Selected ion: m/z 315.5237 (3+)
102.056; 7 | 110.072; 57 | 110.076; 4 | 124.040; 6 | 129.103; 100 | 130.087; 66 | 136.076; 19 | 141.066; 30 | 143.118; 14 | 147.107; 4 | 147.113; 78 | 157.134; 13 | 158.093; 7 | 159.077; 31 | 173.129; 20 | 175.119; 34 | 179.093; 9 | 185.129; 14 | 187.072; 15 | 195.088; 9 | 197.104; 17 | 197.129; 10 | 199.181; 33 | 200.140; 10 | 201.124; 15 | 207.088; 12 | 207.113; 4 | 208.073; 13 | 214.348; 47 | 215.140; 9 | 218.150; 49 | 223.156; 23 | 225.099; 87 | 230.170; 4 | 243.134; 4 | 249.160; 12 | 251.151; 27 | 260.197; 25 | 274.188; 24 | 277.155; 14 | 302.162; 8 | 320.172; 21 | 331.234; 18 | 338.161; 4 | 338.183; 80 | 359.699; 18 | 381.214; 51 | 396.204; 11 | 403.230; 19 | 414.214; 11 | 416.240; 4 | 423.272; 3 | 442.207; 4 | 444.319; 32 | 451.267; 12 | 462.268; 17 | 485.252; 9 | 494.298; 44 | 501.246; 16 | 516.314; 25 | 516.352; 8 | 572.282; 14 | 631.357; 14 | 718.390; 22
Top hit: ILSHIYAK
Certainty: 99%
Modified residues: none
Chemical formula: C45H73N11O11
Precursor mass error: +0.2 ppm
Protein match: Phosphorylase b kinase regulatory subunit alpha, liver isoform (PHKA2, P46019)
Organism: Homo sapiens
Fragment ions:
Imm-H	110.072
y1-H2O	129.103
y1-NH3	130.087
Imm-Y	136.076
y1	147.113
a2	199.181
y2-H2O	200.140
y2-NH3	201.124
y2	218.150
internal LSH-H2O	320.172
internal LSH	338.183
y6++	359.699
y3	381.214
internal HIY	414.214
y7++	416.240
a4	423.272
b4	451.267
internal HIYA	485.252
y4	494.298
internal SHIY	501.246
y5	631.357
y6	718.390

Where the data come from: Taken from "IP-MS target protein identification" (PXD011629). Experimental condition: material: SDS-PAGE gel band of immunoprecipitate; treatment: immunoprecipitation with monoclonal antibody; extract: antibody pull-down, in-gel digest. Digestion protease: trypsin. Fragmentation type: HCD.